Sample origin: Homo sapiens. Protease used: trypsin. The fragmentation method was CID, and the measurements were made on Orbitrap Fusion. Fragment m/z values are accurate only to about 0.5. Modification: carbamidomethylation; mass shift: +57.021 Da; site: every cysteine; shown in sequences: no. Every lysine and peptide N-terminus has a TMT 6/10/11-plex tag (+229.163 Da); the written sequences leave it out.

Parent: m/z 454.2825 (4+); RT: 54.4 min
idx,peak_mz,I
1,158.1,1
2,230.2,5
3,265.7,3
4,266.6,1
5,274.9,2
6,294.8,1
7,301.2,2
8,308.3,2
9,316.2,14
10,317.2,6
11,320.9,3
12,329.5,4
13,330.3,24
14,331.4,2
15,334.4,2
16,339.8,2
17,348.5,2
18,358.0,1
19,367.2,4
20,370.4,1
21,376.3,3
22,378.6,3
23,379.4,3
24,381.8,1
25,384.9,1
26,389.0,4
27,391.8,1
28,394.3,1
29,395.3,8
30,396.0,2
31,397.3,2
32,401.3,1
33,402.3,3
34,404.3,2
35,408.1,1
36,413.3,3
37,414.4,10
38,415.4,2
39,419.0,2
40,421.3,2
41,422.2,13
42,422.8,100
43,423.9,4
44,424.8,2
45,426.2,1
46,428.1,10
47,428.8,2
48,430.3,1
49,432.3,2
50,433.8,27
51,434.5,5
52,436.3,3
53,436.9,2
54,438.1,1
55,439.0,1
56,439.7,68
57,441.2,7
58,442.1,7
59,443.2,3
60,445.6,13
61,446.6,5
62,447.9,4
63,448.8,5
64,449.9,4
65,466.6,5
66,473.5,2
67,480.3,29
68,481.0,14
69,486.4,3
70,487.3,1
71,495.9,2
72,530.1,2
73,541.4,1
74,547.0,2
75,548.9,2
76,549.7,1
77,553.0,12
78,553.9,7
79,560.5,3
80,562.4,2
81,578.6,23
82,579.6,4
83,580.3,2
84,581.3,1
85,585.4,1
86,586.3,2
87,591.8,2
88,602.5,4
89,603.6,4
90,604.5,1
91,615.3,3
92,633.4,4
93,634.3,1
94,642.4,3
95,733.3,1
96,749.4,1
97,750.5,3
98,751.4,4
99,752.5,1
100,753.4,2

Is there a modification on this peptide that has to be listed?
No, nothing to report.

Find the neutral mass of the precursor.
It comes to 1813.101 Da, via (m/z − 1.00728) × 4.

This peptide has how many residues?
The peptide is 10 residues long.

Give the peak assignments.
376.3,y1
578.6,y6++
330.3,b4++
428.1,b6++
480.3,y4++ or b9+++

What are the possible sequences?
RGSEPVPEKK [95%]

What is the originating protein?
Stromal membrane-associated protein 2 (SMAP2, Q8WU79), residues 143 to 152.

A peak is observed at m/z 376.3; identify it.
Assignment for m/z 376.3: y1, i.e. the last residue (K), charge 1+.

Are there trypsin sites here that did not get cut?
2: after R1 and K9.